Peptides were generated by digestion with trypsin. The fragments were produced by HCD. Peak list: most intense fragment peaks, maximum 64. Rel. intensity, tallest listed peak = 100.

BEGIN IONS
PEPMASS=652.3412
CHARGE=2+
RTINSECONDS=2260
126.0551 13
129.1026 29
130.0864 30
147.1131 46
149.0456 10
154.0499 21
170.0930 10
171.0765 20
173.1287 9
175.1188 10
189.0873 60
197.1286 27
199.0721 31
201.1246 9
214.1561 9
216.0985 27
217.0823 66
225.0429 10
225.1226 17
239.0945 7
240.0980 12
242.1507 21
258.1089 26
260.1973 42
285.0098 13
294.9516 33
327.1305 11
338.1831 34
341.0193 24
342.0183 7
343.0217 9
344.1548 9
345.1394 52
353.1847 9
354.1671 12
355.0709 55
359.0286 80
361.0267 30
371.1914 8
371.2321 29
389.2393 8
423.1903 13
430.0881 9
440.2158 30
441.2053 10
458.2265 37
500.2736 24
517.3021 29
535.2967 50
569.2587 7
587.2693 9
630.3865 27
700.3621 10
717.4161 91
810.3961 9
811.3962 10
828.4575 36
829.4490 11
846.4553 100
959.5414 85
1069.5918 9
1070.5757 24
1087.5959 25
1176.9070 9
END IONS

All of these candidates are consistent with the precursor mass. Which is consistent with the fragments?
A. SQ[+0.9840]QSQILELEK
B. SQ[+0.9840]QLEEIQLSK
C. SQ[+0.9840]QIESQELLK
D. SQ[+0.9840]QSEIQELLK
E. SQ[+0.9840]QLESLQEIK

E

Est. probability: 99%
Annotated peaks:
129.1026	y1-H2O+
130.0864	y1-NH3+
147.1131	y1+
173.1287	internal-SL-CO
189.0873	a2+
199.0721	b2-H2O+
201.1246	internal-SL
214.1561	internal-QL-CO
217.0823	b2+
242.1507	internal-QL
258.1089	internal-Q[+0.9840]Q
260.1973	y2+
327.1305	b3-H2O+
345.1394	b3+
371.1914	internal-Q[+0.9840]QL
371.2321	y3-H2O+
389.2393	y3+
440.2158	b4-H2O+
441.2053	b4-NH3+
458.2265	b4+
500.2736	y4-NH3+
517.3021	y4+
535.2967	y9-H2O++
569.2587	b5-H2O+
587.2693	b5+
630.3865	y5+
717.4161	y6+
828.4575	y7-H2O+
846.4553	y7+
959.5414	y8+
1069.5918	y9-H2O+
1070.5757	y9-NH3+
1087.5959	y9+